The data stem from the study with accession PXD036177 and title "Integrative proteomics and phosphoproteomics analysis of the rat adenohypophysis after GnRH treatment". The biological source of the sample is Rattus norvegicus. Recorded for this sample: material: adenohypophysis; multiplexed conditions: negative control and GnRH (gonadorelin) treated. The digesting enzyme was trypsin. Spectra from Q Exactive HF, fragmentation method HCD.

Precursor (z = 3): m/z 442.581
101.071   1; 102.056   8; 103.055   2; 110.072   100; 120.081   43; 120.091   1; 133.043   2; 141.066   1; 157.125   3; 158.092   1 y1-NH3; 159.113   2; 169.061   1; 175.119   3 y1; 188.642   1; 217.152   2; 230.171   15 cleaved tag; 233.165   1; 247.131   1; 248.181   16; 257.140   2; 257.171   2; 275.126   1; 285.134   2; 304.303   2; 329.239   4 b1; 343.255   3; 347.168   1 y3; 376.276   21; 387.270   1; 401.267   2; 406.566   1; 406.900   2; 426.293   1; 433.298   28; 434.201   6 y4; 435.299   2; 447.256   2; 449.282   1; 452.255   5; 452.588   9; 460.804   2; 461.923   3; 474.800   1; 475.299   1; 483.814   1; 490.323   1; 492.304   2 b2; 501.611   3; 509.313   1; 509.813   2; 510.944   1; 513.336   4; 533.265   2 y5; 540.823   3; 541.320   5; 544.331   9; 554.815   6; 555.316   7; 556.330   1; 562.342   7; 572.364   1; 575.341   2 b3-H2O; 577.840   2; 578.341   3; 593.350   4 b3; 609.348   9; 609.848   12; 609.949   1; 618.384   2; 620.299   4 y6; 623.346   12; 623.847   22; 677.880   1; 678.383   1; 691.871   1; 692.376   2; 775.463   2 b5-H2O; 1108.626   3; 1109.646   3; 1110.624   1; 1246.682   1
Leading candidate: [TMT6plex]-VYTLSVSGDR
Posterior probability: 90%
Alternatives: none found
Calculated mass: 1324.7190 Da | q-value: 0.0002 | Taxon: Rattus norvegicus | Order taken from the database: G8-D9